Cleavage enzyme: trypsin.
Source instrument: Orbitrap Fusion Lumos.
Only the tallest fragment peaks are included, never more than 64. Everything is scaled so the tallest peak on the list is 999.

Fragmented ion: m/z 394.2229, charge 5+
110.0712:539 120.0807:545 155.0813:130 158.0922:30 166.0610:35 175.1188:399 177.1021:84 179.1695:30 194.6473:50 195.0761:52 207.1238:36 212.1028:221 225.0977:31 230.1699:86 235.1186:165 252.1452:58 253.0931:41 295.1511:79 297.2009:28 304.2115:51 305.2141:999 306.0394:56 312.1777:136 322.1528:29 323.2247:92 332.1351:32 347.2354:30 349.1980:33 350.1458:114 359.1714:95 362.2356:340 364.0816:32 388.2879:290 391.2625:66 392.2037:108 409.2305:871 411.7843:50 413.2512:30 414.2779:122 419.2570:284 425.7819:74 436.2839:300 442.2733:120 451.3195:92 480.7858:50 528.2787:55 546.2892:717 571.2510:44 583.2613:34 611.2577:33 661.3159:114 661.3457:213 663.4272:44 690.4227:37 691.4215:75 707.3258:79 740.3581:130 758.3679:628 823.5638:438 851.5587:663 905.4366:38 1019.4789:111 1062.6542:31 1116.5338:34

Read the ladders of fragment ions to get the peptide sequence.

Precursor m/z 394.2229 at 5+ works out to 1966.078 Da neutral mass.

y series (read from the C-terminus; start 19.018, water plus a proton):
y1 175.1188: +156.1010 = R
y2 312.1777: +137.0589 = H
y3 409.2305: +97.0528 = P
y4 546.2892: +137.0587 = H
y5 661.3159: +115.0267 = D
y6 758.3679: +97.0520 = P
y7 905.4366: +147.0687 = F
y(n) 1019.4789: +114.0423 = tentatively N, or G + G
y(n) 1116.5338: +97.0549 = P
Gap from the last y ion to MH+: 850.55 = perhaps K(+304.21) + N, after taking off the terminal +304.21 (order unknown)

Beginning at a proton (1.007), read the b ions from the N-terminus:
b1 362.2356: +361.2283 = G with the terminal +304.21
b2 419.2570: +57.0214 = G
b3 851.5587: +432.3017 = K(+304.21)
b(n) 1062.6542: +211.0955 = perhaps N + P (order unknown)

Reading, N- to C-terminus: (tmtpro)-GGK(tmtpro)P<114.0423>FPDHPHR (unresolved stretches are given as masses).

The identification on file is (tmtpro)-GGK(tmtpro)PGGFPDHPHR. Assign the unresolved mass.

The gap of 114.0423 is GG, calculated 114.043.
Calculated mass 1966.078 Da; observed 1966.078 Da.

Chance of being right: 99%
Fragment annotation: y1 +R at 175.1188, y2 +H at 312.1777, y3 +P at 409.2305, y4 +H at 546.2892, y5 +D at 661.3159, y6 +P at 758.3679, y7 +F at 905.4366, y9 +GG at 1019.4789, y10 +P at 1116.5338, b1 +(tmtpro)-G at 362.2356, b2 +G at 419.2570, b3 +K(tmtpro) at 851.5587, b6 +PGG at 1062.6542, y1-17 at 158.0922, y2-17 at 295.1511, y3-17 at 392.2037, y4-18 at 528.2787, y5-18^2 at 322.1528, y6-18 at 740.3581, a2 at 391.2625, a3 at 823.5638, int(PG) at 155.0813, int(HP-28) at 207.1238, int(PGG) at 212.1028, int(DH-28) at 225.0977, int(HP) at 235.1186, int(DH) at 253.0931, int(PDH) at 350.1458, int(PGGF) at 359.1714, int(PGGFPD) at 571.2510, Imm-H at 110.0712, Imm-F at 120.0807, whole tag at 305.2141